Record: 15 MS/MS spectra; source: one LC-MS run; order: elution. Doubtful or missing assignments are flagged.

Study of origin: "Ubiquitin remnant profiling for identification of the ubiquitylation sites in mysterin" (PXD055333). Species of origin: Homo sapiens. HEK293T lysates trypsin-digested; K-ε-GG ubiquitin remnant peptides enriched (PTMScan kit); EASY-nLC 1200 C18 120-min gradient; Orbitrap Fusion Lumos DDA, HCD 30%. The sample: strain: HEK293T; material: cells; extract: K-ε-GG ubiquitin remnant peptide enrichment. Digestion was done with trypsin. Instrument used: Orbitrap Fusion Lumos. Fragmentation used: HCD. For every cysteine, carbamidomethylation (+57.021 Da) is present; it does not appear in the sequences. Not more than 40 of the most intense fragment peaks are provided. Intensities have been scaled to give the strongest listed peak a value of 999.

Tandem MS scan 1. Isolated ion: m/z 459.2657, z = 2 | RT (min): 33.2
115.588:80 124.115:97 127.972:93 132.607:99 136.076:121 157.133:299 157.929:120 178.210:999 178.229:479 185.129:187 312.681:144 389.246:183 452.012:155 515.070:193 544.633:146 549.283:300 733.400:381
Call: LAALCK[GG]K, probability 65%; LAALCKK[GG], probability 25%
The fragments leave the site open.
Assignments under the best match: 389.246 -> y2 | 549.283 -> y3 | 733.400 -> y5 | 185.129 -> b2 | 157.133 -> a2

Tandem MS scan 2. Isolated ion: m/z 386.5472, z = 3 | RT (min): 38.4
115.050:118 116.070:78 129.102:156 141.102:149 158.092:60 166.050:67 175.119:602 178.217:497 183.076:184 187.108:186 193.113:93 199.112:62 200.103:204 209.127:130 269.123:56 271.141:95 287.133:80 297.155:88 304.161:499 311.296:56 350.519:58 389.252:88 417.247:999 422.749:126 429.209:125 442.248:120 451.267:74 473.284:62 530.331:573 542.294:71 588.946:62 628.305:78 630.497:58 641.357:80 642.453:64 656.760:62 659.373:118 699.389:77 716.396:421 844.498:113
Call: AQK[GG]GELLER, probability 99%
Modified residues: a diglycine remnant of ubiquitin on K3
Explained intensity: 63%
Stretches of unproven order: A1-Q2
Assignments: 175.119 -> y1 | 304.161 -> y2 | 417.247 -> y3 | 209.127 -> y3^2+ | 530.331 -> y4 | 659.373 -> y5 | 716.396 -> y6 | 200.103 -> b2 | 442.248 -> b3 | 628.305 -> b5 | 158.092 -> y1-NH3 | 287.133 -> y2-NH3 | 641.357 -> y5-H2O | 183.076 -> b2-NH3 | 429.209 -> internal K[GG]GE | 542.294 -> internal K[GG]GEL

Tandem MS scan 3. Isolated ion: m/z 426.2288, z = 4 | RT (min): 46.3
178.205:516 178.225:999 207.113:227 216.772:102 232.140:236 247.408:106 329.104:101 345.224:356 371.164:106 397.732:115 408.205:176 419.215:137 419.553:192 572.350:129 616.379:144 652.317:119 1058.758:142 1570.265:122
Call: QVHAHWEK[GG]GGLLGR, probability 60%; something else, probability 40%
Assignments: 232.140 -> y2 | 345.224 -> y3 | 572.350 -> y6

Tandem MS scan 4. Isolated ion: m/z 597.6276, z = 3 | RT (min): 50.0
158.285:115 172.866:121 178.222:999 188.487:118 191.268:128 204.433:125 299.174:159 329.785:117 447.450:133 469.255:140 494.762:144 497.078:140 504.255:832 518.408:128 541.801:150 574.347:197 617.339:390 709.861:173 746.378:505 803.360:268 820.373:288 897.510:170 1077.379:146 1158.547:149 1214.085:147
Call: KDEPDAFK[GG]ELGTGNR, probability 90%
Modified residues: a diglycine remnant of ubiquitin on K8
Explained intensity: 39%
Stretches of unproven order: K1-E3, P4-F7, G11-R15
Assignments: 504.255 -> y5 | 617.339 -> y6 | 746.378 -> y7 | 494.762 -> y8^2+ | 709.861 -> y12^2+ | 803.360 -> b7

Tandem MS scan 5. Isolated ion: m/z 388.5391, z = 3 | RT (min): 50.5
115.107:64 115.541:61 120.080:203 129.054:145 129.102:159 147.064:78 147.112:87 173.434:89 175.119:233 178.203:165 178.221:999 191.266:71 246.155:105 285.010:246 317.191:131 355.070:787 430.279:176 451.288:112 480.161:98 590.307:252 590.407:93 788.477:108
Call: MSLK[GG]CLAAR, probability 99%
Modified residues: a diglycine remnant of ubiquitin on K4
Explained intensity: 20%
Stretches of unproven order: M1-K4
Assignments: 175.119 -> y1 | 246.155 -> y2 | 317.191 -> y3 | 430.279 -> y4 | 590.307 -> y5

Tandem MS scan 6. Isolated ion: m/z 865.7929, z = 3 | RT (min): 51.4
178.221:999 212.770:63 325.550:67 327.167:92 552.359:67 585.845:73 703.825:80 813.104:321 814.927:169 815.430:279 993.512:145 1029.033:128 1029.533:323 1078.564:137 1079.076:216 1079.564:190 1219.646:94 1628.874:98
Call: ASPALVAK[GG]DPGTVANKKEEEDLAK, probability 60%; something else, probability 40%
Assignments: 814.927 -> y15^2+ | 993.512 -> y17^2+ | 1029.033 -> y18^2+ | 1078.564 -> y19^2+ | 813.104 -> y22^3+ | 327.167 -> b4 | 815.430 -> y15^2+ isotope

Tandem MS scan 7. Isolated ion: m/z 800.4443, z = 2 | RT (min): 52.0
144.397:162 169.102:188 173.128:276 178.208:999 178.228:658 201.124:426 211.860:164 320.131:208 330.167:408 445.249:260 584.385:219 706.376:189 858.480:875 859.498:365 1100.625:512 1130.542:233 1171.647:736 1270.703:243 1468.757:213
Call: SIEVAK[GG]TQALAQAR, probability 90%
Modified residues: a diglycine remnant of ubiquitin on K6
Explained intensity: 51%
Stretches of unproven order: S1-I2, T7-L10, A11-R14
Assignments: 445.249 -> y4 | 858.480 -> y8 | 1100.625 -> y9 | 1171.647 -> y10 | 1270.703 -> y11 | 201.124 -> b2 | 330.167 -> b3 | 173.128 -> a2

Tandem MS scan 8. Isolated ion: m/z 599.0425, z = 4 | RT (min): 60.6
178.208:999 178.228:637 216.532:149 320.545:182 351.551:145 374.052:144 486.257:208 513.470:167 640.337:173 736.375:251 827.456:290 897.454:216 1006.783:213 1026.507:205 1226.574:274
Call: DADGRPDK[GG]VVAEEAWENHLK, probability 90%
Modified residues: a diglycine remnant of ubiquitin on K8
Explained intensity: 26%
Stretches of unproven order: D1-A2, D3-V10, A11-E12, A14-W15, E16-K20
Assignments: 640.337 -> y5 | 897.454 -> y7 | 1026.507 -> y8 | 1226.574 -> y10 | 736.375 -> y18^3+

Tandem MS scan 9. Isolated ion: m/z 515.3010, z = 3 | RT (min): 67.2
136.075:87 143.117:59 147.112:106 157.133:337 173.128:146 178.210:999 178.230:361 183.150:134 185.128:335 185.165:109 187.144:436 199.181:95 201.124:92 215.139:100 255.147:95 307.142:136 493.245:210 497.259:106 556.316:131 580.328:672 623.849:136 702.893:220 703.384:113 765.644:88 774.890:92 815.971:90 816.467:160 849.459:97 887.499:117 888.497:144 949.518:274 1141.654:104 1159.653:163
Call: IALSPITK[GG]LSVCK, probability 99%
Modified residues: a diglycine remnant of ubiquitin on K8
Explained intensity: 38%
Stretches of unproven order: I1-A2, P5-I6, T7-L9, S10-V11
Assignments: 147.112 -> y1 | 307.142 -> y2 | 493.245 -> y4 | 949.518 -> y7 | 1159.653 -> y9 | 580.328 -> y9^2+ | 623.849 -> y10^2+ | 185.128 -> b2 | 1141.654 -> y9-H2O | 157.133 -> a2

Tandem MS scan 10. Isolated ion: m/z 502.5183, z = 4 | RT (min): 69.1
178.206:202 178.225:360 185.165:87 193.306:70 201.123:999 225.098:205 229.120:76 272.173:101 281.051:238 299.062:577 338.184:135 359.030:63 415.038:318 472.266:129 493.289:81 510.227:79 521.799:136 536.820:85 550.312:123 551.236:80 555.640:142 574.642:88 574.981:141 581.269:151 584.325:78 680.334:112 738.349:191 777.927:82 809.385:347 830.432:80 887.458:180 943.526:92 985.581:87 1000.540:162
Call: VTVTDFGLAKQK[GG]QENSK, probability 20%; VTVTDFGLAKQKQENSK[GG], probability 15%; VTVTDFGLAK[GG]QKQENSK, probability 10%; something else, probability 55%
The fragments leave the site open.
Assignments under the best match: 201.123 -> b2 | 830.432 -> b14^2+ | 887.458 -> b15^2+

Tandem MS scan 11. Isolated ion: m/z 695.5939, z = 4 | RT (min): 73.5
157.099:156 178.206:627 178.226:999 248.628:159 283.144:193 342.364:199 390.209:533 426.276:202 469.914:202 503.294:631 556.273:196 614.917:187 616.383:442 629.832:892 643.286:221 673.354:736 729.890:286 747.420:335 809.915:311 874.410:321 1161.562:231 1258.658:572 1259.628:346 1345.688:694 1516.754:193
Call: WKGDNSSVSSLCISPDGK[GG]MLLSAGR, probability 90%
Modified residues: a diglycine remnant of ubiquitin on K18
Explained intensity: 63%
Stretches of unproven order: W1-V8, S9-L11, P15-K18, S22-R25
Assignments: 390.209 -> y4 | 503.294 -> y5 | 616.383 -> y6 | 747.420 -> y7 | 1258.658 -> y11 | 629.832 -> y11^2+ | 1345.688 -> y12 | 673.354 -> y12^2+ | 729.890 -> y13^2+ | 809.915 -> y14^2+ | 874.410 -> b8 | 1161.562 -> b11 | 643.286 -> internal PDGK[GG]M

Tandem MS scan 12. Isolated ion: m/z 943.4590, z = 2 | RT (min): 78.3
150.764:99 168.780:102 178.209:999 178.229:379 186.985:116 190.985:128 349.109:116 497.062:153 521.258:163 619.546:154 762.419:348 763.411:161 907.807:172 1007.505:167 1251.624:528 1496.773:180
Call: K[GG]FMNPFNMPNLYQK, probability 90%
Modified residues: a diglycine remnant of ubiquitin on K1
Explained intensity: 30%
Stretches of unproven order: K1-M3, P5-F6, N7-M8, P9-K14
Assignments: 762.419 -> y6 | 1007.505 -> y8 | 1251.624 -> y10 | 521.258 -> b3

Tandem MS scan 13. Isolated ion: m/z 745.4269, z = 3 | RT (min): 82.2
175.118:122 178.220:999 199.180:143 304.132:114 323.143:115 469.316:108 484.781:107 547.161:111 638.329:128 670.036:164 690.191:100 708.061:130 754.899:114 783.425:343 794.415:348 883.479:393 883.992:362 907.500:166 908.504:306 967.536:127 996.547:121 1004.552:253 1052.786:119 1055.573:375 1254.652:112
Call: ILK[GG]SLGELGLEHFQAPLVR, probability 90%
Modified residues: a diglycine remnant of ubiquitin on K3
Explained intensity: 30%
Stretches of unproven order: S4-L5, G6-E11, H12-V18
Assignments: 175.118 -> y1 | 967.536 -> y8 | 783.425 -> y14^2+ | 883.479 -> y16^2+ | 1004.552 -> y17^2+ | 670.036 -> y17^3+ | 469.316 -> b3 | 199.180 -> a2

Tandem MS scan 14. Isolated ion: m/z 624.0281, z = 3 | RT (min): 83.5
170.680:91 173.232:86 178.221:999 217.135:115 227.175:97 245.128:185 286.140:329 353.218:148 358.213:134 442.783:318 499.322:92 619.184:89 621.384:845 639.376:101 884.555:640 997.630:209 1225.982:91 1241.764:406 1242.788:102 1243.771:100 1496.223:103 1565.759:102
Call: GDLITEPFLPK[GG]SVLVK, probability 85%; something else, probability 15%
Modified residues: a diglycine remnant of ubiquitin on K11
Explained intensity: 63%
Stretches of unproven order: G1-L3, I4-E6, P7-F8, P10-K16
Assignments: 884.555 -> y7 | 442.783 -> y7^2+ | 997.630 -> y8 | 499.322 -> y8^2+ | 1241.764 -> y10 | 621.384 -> y10^2+ | 286.140 -> b3 | 217.135 -> internal PF-CO | 227.175 -> internal LI | 245.128 -> internal PF | 358.213 -> internal PFL

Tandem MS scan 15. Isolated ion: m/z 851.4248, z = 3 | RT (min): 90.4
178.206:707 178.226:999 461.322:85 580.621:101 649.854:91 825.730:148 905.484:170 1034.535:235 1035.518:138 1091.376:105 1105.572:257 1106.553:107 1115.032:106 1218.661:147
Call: CIK[GG]NDATAQAFLAEASVMTQLR, probability 60%; something else, probability 40%
Assignments: 905.484 -> y8 | 1034.535 -> y9 | 1105.572 -> y10 | 1218.661 -> y11